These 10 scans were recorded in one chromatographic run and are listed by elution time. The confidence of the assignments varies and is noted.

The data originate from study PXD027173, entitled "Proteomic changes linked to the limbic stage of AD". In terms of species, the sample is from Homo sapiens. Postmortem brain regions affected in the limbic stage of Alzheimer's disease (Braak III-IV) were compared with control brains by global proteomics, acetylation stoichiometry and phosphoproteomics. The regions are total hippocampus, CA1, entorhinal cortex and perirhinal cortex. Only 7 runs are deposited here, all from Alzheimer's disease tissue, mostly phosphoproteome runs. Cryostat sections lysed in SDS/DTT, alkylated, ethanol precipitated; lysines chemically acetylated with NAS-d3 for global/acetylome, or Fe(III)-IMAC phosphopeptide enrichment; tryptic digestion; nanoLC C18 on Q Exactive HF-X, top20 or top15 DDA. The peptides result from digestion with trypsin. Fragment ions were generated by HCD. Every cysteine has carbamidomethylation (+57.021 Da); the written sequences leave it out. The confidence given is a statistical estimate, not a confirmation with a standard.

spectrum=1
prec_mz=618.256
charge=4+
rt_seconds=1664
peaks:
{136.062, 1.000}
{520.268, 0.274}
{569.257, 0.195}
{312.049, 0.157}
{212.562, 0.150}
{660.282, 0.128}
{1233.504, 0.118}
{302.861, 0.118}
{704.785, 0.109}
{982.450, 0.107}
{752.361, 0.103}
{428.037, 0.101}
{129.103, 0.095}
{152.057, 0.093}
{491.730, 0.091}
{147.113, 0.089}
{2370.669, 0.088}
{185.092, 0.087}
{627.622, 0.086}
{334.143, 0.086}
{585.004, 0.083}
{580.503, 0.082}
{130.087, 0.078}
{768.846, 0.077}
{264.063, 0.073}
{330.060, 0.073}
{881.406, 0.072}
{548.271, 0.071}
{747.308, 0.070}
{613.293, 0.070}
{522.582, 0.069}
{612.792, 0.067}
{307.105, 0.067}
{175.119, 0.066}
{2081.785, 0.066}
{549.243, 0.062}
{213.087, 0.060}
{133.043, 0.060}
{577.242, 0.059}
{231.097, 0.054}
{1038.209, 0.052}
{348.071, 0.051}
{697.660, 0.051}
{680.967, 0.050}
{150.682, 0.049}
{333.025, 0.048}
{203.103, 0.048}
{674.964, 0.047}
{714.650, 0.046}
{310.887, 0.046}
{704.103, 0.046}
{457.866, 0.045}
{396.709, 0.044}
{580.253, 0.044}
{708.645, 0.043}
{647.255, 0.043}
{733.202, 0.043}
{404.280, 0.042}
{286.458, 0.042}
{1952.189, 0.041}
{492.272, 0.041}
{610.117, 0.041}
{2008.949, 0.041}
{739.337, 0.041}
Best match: ETTCSKES[+79.9663]NEELTESCETKK (moderate) / ETTCS[+79.9663]KESNEELTESCETKK (very low)
Same sequence; the site is what is uncertain.
Measured neutral mass: 2468.995 Da
Peak labels (first sequence):
- 660.282: y16+++
- 982.450: y8
- 752.361: y6
- 129.103: y1-H2O
- 491.730: y8++
- 147.113: y1
- 130.087: y1-NH3
- 768.846: y13-H3PO4++
- 881.406: y7
- 548.271: y9++
- 747.308: y18+++
- 613.293: y10++ iso1
- 612.792: y10++
- 213.087: b2-H2O
- 133.043: Imm-C(cam)
- 231.097: b2
- 203.103: a2

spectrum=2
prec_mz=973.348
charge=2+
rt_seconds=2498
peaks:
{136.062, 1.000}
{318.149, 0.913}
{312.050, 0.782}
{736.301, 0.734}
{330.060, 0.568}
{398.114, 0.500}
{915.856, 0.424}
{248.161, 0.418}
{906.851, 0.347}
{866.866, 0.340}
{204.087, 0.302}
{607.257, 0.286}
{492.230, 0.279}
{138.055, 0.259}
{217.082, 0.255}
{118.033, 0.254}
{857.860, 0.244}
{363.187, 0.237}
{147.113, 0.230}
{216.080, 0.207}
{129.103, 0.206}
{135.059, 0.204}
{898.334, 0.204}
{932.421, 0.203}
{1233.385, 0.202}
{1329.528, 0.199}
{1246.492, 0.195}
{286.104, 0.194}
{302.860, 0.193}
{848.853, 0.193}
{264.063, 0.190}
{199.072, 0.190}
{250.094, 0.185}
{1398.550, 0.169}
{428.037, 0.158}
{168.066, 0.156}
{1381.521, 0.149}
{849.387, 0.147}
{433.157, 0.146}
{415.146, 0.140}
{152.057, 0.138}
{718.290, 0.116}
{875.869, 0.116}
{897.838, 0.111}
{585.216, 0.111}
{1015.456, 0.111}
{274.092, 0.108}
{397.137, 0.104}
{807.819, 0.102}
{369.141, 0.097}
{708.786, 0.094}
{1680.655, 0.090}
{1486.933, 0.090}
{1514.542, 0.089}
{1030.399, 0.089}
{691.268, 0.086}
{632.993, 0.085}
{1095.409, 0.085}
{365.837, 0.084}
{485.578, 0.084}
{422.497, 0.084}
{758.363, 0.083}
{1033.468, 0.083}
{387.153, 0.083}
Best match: ESSES[+79.9663]TNTT[+79.9663]IEDEDTK (moderate) / ESSEST[+79.9663]NTT[+79.9663]IEDEDTK (very low)
Same sequence; the site is what is uncertain.
Measured neutral mass: 1944.681 Da
Peak labels (first sequence):
- 736.301: y6
- 248.161: y2
- 607.257: y5
- 492.230: y4
- 217.082: b2
- 363.187: y3
- 147.113: y1
- 129.103: y1-H2O
- 932.421: y8-H3PO4
- 286.104: b3-H2O
- 199.072: b2-H2O
- 849.387: y7
- 433.157: b4
- 415.146: b4-H2O
- 718.290: y6-H2O
- 1030.399: y8
- 1033.468: y9-H3PO4

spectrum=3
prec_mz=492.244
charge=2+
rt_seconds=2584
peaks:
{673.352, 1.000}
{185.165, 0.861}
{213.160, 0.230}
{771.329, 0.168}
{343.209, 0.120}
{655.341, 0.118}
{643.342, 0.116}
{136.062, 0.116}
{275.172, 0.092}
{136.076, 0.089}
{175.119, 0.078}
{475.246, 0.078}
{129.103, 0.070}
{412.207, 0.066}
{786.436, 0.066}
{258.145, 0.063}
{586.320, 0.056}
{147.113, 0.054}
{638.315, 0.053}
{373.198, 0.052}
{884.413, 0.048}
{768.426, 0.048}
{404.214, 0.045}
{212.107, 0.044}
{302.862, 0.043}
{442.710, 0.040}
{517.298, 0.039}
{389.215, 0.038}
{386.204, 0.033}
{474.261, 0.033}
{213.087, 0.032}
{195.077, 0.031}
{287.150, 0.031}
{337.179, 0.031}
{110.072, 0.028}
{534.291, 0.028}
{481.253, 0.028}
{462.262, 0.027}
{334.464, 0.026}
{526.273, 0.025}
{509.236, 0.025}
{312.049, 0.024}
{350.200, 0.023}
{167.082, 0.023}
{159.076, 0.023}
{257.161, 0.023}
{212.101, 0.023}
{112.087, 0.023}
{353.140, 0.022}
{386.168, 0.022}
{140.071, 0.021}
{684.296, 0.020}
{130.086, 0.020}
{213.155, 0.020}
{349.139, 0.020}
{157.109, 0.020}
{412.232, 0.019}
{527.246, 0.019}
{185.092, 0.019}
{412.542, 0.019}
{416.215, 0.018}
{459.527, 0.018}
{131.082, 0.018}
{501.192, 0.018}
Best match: VISS[+79.9663]IEQK (high)
Elemental formula: C39H71N10O17P | Explained intensity: 63% | Measured neutral mass: 982.473 Da
Peak labels:
- 673.352: y6-H3PO4
- 185.165: a2
- 213.160: b2
- 771.329: y6
- 275.172: y2
- 129.103: y1-H2O
- 786.436: y7-H3PO4
- 258.145: y2-NH3
- 586.320: y5-H3PO4
- 147.113: y1
- 884.413: y7
- 404.214: y3
- 442.710: y7++
- 517.298: y4
- 386.204: y3-H2O
- 337.179: y6-H3PO4++
- 257.161: y2-H2O
- 386.168: y6++
- 684.296: y5
- 130.086: y1-NH3

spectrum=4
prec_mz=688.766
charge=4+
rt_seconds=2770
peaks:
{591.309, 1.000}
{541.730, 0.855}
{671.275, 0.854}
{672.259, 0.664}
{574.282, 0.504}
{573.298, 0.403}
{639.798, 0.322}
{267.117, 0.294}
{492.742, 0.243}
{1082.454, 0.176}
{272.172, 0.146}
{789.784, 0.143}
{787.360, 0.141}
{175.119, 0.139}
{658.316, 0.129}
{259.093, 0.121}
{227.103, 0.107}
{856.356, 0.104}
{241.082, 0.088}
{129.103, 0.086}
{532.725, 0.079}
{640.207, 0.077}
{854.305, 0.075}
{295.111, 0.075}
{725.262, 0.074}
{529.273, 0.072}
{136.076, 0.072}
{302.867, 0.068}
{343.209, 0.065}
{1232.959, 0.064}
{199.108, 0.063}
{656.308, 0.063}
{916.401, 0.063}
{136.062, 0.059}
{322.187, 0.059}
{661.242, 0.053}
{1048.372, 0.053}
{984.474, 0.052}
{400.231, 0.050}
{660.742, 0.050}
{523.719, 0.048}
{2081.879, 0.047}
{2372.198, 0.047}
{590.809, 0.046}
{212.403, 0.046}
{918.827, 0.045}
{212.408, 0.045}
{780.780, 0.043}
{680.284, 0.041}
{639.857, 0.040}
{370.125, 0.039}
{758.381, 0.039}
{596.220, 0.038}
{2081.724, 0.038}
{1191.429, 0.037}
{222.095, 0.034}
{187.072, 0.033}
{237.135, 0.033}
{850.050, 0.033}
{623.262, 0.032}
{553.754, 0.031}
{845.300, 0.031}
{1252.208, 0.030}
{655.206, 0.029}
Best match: VHDRS[+79.9663]EEEEEEEEEEEEEQPR (high)
Elemental formula: C105H159N30O55P | Explained intensity: 16% | Measured neutral mass: 2751.035 Da
Peak labels:
- 272.172: y2
- 789.784: b12++
- 787.360: y6
- 175.119: y1
- 658.316: y5
- 854.305: b13++
- 725.262: b11++
- 529.273: y4
- 916.401: y7
- 661.242: b10++ iso1
- 400.231: y3
- 660.742: b10++
- 918.827: b14++
- 780.780: b12-H2O++
- 596.220: b9++
- 1191.429: b9
- 237.135: b2
- 845.300: b13-H2O++

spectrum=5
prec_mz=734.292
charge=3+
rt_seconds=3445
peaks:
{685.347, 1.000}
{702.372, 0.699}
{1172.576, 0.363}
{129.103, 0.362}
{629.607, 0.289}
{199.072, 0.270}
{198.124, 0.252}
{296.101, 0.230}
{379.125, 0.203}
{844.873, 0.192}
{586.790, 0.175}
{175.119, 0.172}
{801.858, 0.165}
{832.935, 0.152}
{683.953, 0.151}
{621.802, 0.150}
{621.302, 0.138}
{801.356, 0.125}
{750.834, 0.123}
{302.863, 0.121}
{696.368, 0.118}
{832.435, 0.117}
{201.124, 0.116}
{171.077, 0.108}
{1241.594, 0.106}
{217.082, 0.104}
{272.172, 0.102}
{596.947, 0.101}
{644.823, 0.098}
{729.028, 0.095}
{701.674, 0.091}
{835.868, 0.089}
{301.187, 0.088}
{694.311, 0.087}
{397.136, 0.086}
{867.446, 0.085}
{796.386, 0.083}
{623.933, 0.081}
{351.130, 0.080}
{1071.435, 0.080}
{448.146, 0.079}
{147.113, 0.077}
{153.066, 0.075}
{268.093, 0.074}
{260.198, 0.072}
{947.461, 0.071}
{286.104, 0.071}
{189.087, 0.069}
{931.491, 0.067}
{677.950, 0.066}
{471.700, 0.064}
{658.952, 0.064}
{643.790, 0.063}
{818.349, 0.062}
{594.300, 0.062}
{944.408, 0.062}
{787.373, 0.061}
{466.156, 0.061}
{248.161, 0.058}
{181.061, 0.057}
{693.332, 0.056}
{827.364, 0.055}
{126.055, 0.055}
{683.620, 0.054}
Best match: ESS[+79.9663]ESTNTTIEDEDT[+79.9663]KVR (low) / ESSES[+79.9663]TNTTIEDEDT[+79.9663]KVR (low) / ES[+79.9663]SESTNTTIEDEDT[+79.9663]KVR (very low)
Same sequence; the site is what is uncertain.
Measured neutral mass: 2199.854 Da
Peak labels (first sequence):
- 199.072: b2-H2O
- 844.873: y14++
- 175.119: y1
- 801.858: y13++ iso1
- 801.356: y13++
- 750.834: y12++
- 217.082: b2
- 644.823: y11-H3PO4++
- 835.868: y14-H2O++
- 1071.435: y8
- 286.104: b3-H3PO4
- 189.087: a2
- 471.700: y7++
- 594.300: y10-H3PO4++
- 827.364: y6

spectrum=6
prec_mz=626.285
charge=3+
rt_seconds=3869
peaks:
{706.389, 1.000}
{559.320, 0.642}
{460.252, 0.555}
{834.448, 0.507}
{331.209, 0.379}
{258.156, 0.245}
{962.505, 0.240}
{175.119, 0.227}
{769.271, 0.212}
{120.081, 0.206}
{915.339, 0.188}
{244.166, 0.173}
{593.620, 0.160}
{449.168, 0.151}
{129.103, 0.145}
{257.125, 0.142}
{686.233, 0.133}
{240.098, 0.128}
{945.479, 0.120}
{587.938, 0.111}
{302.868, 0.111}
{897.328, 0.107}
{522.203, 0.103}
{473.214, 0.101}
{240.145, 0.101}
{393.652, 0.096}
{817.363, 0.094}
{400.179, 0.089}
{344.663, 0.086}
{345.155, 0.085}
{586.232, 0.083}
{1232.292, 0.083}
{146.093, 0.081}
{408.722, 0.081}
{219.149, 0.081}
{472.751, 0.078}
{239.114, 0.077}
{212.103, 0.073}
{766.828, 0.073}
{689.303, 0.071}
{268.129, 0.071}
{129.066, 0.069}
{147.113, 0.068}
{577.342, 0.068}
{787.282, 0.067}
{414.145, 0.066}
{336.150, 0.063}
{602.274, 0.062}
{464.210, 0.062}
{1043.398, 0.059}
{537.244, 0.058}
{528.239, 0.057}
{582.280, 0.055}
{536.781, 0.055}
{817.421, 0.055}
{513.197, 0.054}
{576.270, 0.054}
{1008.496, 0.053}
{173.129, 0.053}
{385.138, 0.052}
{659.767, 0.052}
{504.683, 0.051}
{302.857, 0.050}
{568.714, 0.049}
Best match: RTS[+79.9663]M[+15.9949]GGTQQQFVEGVR (high) / RT[+79.9663]SM[+15.9949]GGTQQQFVEGVR (very low)
Same sequence; the site is what is uncertain.
Elemental formula: C73H122N25O29PS | Explained intensity: 73% | Measured neutral mass: 1875.833 Da
Peak labels (first sequence):
- 706.389: y6
- 559.320: y5
- 460.252: y4
- 834.448: y7
- 331.209: y3
- 258.156: b2
- 962.505: y8
- 175.119: y1
- 769.271: b7-H2O
- 120.081: Imm-F
- 915.339: b8
- 593.620: precursor-H3PO4+++
- 449.168: b8-H2O++
- 257.125: int QQ
- 686.233: b6
- 945.479: y8-NH3
- 897.328: b8-H2O
- 522.203: b9++
- 473.214: b9-H3PO4++
- 240.145: b2-H2O
- 817.363: b8-H3PO4
- 345.155: b7-H3PO4++
- 586.232: b10++
- 408.722: y7-H2O++
- 472.751: y8-H2O++
- 689.303: b7-H3PO4
- 787.282: b7
- 1043.398: b9
- 537.244: b10-H3PO4++
- 536.781: y9-H2O++
- 817.421: y7-NH3
- 513.197: b9-H2O++
- 385.138: b7-H2O++
- 659.767: b11++

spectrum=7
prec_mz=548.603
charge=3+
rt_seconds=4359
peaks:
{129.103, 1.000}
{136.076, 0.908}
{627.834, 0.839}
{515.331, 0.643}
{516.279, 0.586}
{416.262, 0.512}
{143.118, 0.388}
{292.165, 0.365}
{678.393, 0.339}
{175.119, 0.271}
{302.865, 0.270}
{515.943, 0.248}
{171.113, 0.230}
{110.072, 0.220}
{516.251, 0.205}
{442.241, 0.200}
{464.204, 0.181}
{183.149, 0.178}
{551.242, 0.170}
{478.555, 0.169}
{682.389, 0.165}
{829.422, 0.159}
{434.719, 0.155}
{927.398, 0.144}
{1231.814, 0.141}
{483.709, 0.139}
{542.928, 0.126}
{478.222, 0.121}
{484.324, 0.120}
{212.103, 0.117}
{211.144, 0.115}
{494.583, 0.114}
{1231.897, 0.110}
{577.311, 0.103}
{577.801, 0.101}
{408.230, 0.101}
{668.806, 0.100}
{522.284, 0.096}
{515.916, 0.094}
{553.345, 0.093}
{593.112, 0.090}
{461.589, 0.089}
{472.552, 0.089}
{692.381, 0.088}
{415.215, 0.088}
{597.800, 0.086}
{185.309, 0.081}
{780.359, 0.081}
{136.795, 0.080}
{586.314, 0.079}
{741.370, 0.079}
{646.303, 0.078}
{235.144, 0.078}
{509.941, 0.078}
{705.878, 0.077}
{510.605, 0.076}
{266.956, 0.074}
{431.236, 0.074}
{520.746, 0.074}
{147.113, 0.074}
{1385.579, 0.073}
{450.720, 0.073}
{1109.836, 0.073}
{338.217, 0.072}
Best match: YKT[+79.9663]QIDHYVGIAR (very high)
Elemental formula: C71H111N20O23P | Explained intensity: 50% | Measured neutral mass: 1642.787 Da
Peak labels:
- 136.076: Imm-Y
- 627.834: y11-H3PO4++
- 515.331: y5
- 416.262: y4
- 143.118: int GI-CO
- 292.165: b2
- 678.393: y6
- 175.119: y1
- 515.943: precursor-H3PO4+++
- 171.113: int GI
- 110.072: Imm-H
- 516.251: b8-H3PO4++
- 434.719: b7-H3PO4++
- 483.709: b7++
- 542.928: precursor-NH3+++
- 577.311: y10-H2O++
- 577.801: y10-NH3++
- 408.230: y7++
- 522.284: y9++
- 586.314: y10++

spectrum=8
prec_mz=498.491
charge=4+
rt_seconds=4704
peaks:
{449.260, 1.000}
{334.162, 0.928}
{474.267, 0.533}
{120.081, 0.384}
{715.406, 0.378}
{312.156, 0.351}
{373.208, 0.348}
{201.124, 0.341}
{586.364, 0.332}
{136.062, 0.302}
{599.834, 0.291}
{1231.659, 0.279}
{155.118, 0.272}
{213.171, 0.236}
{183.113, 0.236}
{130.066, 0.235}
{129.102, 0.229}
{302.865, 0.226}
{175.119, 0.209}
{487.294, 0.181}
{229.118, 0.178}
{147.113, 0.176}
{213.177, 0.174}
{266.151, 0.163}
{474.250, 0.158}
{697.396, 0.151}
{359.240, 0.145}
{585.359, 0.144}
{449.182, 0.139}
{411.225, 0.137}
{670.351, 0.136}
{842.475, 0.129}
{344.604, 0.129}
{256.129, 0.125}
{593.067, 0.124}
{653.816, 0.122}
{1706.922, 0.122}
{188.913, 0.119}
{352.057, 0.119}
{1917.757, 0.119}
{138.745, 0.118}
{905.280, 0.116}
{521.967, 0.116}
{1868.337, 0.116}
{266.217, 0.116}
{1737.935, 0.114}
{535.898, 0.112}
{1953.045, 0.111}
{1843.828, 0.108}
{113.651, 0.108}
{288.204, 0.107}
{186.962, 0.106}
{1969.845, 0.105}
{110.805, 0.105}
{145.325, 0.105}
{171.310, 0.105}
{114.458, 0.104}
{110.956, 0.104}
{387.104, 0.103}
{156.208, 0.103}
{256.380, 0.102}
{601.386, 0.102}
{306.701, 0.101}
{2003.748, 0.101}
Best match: REQDS[+79.9663]PPMKPSALDAIR (high)
Elemental formula: C80H136N25O30PS | Explained intensity: 12% | Measured neutral mass: 1989.935 Da
Peak labels:
- 474.267: y4
- 599.834: y11++
- 175.119: y1
- 359.240: y3
- 842.475: y8
- 653.816: b12-H3PO4++
- 288.204: y2

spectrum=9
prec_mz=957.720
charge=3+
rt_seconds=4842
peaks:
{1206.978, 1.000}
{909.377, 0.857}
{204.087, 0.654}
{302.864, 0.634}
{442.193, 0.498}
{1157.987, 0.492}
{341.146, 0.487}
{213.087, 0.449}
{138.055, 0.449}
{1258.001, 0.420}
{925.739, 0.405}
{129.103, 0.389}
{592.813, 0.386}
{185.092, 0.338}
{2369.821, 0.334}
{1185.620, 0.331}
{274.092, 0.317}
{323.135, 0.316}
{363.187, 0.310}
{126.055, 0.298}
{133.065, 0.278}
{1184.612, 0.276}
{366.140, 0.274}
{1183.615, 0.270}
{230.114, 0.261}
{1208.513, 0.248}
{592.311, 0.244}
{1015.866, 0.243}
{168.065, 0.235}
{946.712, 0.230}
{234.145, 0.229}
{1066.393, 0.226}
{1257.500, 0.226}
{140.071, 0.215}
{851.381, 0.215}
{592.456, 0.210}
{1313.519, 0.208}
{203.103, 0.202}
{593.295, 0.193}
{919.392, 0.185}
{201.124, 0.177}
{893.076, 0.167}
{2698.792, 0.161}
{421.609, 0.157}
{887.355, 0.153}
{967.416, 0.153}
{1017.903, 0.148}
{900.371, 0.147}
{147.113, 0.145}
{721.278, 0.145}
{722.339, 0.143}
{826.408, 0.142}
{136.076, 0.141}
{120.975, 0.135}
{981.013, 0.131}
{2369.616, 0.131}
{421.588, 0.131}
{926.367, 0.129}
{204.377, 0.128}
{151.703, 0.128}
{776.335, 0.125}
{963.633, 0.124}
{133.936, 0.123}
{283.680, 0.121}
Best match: ETQT[+79.9663]PLATHQSEEDEEDEEMVESK (low) / ETQTPLATHQS[+79.9663]EEDEEDEEMVESK (very low) / ET[+79.9663]QTPLATHQSEEDEEDEEMVESK (very low) / ETQTPLAT[+79.9663]HQSEEDEEDEEMVESK (very low)
Same sequence; the site is what is uncertain.
Measured neutral mass: 2870.138 Da
Peak labels (first sequence):
- 442.193: b4-H3PO4
- 1157.987: y20-NH3++
- 341.146: b3-H2O
- 213.087: b2-H2O
- 129.103: y1-H2O
- 363.187: y3
- 234.145: y2
- 1066.393: b18-H2O++
- 851.381: y7
- 203.103: a2
- 593.295: y5
- 147.113: y1
- 722.339: y6

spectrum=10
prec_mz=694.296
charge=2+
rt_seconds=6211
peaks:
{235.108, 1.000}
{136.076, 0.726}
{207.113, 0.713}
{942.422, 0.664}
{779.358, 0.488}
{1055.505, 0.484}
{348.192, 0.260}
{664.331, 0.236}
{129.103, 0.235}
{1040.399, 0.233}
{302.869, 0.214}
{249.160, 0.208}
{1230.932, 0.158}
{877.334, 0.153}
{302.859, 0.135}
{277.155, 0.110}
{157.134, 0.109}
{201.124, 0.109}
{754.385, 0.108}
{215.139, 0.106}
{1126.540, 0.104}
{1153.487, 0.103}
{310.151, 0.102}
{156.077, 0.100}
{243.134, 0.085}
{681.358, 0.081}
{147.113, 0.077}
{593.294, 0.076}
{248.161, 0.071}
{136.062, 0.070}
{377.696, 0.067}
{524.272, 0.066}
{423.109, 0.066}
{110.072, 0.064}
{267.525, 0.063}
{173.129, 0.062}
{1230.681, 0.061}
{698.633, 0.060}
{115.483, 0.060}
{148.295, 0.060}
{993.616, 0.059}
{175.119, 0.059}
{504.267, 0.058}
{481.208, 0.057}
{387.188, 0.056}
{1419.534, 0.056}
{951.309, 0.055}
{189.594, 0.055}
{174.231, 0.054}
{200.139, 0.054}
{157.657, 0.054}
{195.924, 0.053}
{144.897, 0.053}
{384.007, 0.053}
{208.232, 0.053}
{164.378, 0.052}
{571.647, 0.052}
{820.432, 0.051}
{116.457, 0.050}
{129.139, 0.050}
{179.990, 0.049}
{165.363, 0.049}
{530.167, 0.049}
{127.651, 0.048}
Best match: YALYDAS[+79.9663]FETK (very high)
Elemental formula: C61H87N12O23P | Explained intensity: 65% | Measured neutral mass: 1386.577 Da
Peak labels:
- 235.108: b2
- 136.076: Imm-Y
- 207.113: a2
- 942.422: y8-H3PO4
- 779.358: y7-H3PO4
- 1055.505: y9-H3PO4
- 348.192: b3
- 664.331: y6-H3PO4
- 129.103: y1-H2O
- 1040.399: y8
- 249.160: int LY-CO
- 877.334: y7
- 277.155: int LY
- 1126.540: y10-H3PO4
- 1153.487: y9
- 147.113: y1
- 593.294: y5-H3PO4
- 248.161: y2
- 524.272: y4